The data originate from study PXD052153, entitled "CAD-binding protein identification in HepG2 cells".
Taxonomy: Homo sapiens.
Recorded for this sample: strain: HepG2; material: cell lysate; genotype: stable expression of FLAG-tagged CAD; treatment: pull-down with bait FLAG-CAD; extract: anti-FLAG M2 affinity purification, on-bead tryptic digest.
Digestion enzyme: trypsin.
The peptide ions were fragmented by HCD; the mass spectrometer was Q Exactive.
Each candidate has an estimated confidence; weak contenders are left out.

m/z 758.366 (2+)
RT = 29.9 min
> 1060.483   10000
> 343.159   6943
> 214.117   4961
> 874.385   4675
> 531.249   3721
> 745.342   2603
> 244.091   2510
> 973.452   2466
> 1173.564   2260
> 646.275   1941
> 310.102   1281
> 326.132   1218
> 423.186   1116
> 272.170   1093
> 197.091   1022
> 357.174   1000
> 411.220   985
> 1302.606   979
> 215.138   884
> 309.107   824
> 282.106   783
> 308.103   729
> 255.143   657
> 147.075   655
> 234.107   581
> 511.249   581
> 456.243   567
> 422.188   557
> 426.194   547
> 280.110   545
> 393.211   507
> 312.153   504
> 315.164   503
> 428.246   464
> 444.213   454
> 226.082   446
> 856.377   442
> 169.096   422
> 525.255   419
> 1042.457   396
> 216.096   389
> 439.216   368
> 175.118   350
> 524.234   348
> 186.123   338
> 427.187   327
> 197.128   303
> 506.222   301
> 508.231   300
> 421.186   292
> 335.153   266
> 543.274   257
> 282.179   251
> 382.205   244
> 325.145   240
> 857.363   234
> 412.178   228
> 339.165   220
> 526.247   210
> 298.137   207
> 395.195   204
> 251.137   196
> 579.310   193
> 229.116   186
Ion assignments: 175.118: y1 +R; 272.170: y2 +P; 444.213: y3 +D(cam); 531.249: y4 +S; 646.275: y5 +D; 745.342: y6 +V; 874.385: y7 +E; 973.452: y8 +V; 1060.483: y9 +S; 1173.564: y10 +I; 1302.606: y11 +E; 214.117: b2 +VN; 343.159: b3 +E; 456.243: b4 +I; 543.274: b5 +S; 255.143: y2-NH3; 427.187: y3-NH3; 856.377: y7-H2O; 857.363: y7-NH3; 197.091: b2-NH3; 325.145: b3-H2O; 326.132: b3-NH3; 439.216: b4-NH3; 526.247: b5-NH3; 186.123: a2; 315.164: a3; 428.246: a4; 216.096: int NE-CO; 226.082: int NE-H2O; 229.116: int VE; 244.091: int NE; 339.165: int NEI-H2O; 357.174: int NEI
Match: VNEISVEVDSD(cam)PR
Chance of being right: 90%
Other contenders: none in contention
Modified residues: carbamidomethylation on D11 | Calculated mass: 1514.7213 Da | Share of listed intensity explained: 78% | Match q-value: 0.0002 | Protein: Multifunctional protein CAD (CAD, P27708) | Taxon: Homo sapiens | Neutral mass: 1514.717 Da